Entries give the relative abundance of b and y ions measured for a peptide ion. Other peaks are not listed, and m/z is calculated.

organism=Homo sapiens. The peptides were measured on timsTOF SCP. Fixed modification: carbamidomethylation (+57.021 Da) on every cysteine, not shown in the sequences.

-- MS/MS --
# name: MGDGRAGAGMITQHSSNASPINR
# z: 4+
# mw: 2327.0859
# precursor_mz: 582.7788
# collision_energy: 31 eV
m/e	RA	assignment
289.16	31	y2
323.14	11	b7^2
329.19	16	y6^2
402.25	25	y3
429.73	23	y8^2
499.30	100	y4
517.22	26	b5
541.77	61	y10^2
586.33	20	y5
588.26	18	b6
645.28	19	b7
656.32	26	y12^2
657.37	26	y6
692.32	23	b14^2
716.31	12	b8
735.83	4	b15^2
771.41	23	y7
773.34	24	b9
778.39	27	y14^2
779.35	21	b16^2
836.37	5	b17^2
858.44	45	y8
871.89	20	b18^2
904.38	26	b10
906.44	24	y18^2
945.47	18	y9
1082.53	9	y10
1118.51	4	b12

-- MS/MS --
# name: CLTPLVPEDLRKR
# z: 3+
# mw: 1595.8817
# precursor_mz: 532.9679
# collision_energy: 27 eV
m/e	RA	assignment
274.12	30	b2
286.70	29	y4^2
375.17	64	b3
457.26	100	y7^2
506.80	29	y8^2
563.34	24	y9^2
572.40	35	y4
611.87	40	y10^2
662.39	36	y11^2
687.43	18	y5
718.93	46	y12^2
913.52	20	y7

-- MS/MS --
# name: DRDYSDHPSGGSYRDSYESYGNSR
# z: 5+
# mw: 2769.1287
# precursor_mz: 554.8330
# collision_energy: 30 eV
m/e	RA	assignment
262.15	43	y2
272.14	31	b2
319.13	34	b5^2
376.19	23	y3
387.16	11	b3
433.22	100	y4
445.18	35	b7^2
493.70	54	b8^2
537.22	18	b9^2
550.23	19	b4
565.73	28	b10^2
596.28	35	y5
637.26	22	b5
637.76	25	b12^2
683.31	32	y6
752.28	37	b6
792.34	14	y13^2
812.35	49	y7
849.36	15	y15^2
889.34	25	b7
898.37	26	b16^2

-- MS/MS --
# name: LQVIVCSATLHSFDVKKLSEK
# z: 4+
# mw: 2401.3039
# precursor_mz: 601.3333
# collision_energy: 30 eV
m/e	RA	assignment
242.15	50	b2
276.16	8	y2
341.22	45	b3
363.19	54	y3
416.27	49	y7^2
454.30	30	b4
476.27	62	y4
553.37	34	b5
604.37	43	y5
659.36	54	y11^2
715.90	51	y12^2
766.43	24	y13^2
800.43	32	b7
801.95	26	y14^2
831.53	7	y7
845.46	54	y15^2
925.48	100	y16^2
946.56	7	y8
975.01	45	y17^2
1031.55	49	y18^2
1093.63	7	y9

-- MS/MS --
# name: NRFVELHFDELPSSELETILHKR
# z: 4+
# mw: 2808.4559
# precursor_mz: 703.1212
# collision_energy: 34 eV
m/e	RA	assignment
277.18	38	y4^2
303.21	41	y2
323.67	44	b5^2
333.72	25	y5^2
384.25	35	y6^2
418.22	13	b3
440.27	88	y3
448.74	55	b7^2
448.77	39	y7^2
505.31	36	y8^2
522.27	28	b8^2
553.36	22	y4
579.79	63	b9^2
613.35	26	y10^2
644.31	27	b10^2
646.33	43	b5
666.44	61	y5
700.85	39	b11^2
705.39	100	y12^2
759.41	17	b6
767.49	43	y6
792.89	39	b13^2
826.45	18	y14^2
836.41	15	b14^2
896.53	27	y7
900.93	24	b15^2
957.47	5	b16^2
957.50	24	y16^2
1009.62	5	y8
1043.54	5	b8
1158.57	27	b9

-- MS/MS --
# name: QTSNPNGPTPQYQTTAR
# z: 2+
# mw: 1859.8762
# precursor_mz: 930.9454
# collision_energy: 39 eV
m/e	RA	assignment
317.15	40	b3
347.20	85	y3
431.19	87	b4
448.25	95	y4
739.37	100	y6
897.41	16	b9
964.48	100	y8
1615.73	71	b15

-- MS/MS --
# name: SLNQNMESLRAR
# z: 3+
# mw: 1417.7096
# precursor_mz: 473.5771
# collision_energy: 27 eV
m/e	RA	assignment
246.16	16	y2
258.17	18	y4^2
301.69	23	y5^2
315.17	19	b3
366.21	20	y6^2
402.26	25	y3
431.73	12	y7^2
488.75	51	y8^2
515.34	17	y4
552.78	22	y9^2
602.37	13	y5
609.80	100	y10^2
666.35	12	y11^2
731.42	11	y6

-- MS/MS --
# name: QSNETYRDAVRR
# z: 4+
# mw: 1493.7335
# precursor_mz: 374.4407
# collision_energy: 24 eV
m/e	RA	assignment
215.65	86	y3^2
251.17	40	y4^2
331.22	55	y2
468.26	69	y7^2
501.33	38	y4
518.79	100	y8^2

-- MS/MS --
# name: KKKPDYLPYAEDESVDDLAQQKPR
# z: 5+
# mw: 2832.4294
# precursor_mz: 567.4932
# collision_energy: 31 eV
m/e	RA	assignment
257.20	15	b2
272.17	50	y2
328.70	21	y5^2
364.21	42	y6^2
380.72	20	b6^2
385.29	2	b3
400.27	42	y3
420.76	34	y7^2
437.26	72	b7^2
478.27	33	y8^2
482.34	22	b4
485.79	46	b8^2
528.33	58	y4
535.78	61	y9^2
567.32	27	b9^2
585.32	20	y10^2
597.37	21	b5
602.84	53	b10^2
628.83	11	y11^2
656.38	80	y5
667.36	28	b11^2
693.35	19	y12^2
724.87	35	b12^2
727.42	100	y6
750.87	18	y13^2
760.44	12	b6
789.40	24	b13^2
815.39	13	y14^2
832.91	12	b14^2
840.51	29	y7
873.52	19	b7
955.53	20	y8
970.57	10	b8
1070.56	26	y9
1133.64	5	b9
1169.63	21	y10

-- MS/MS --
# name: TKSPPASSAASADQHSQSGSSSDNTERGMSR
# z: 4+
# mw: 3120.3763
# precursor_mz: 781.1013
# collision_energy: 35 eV
m/e	RA	assignment
317.18	34	b3
414.23	76	b4
449.74	98	b10^2
450.21	81	y4
475.73	54	y8^2
692.30	100	y13^2
911.89	62	y17^2
975.92	51	y18^2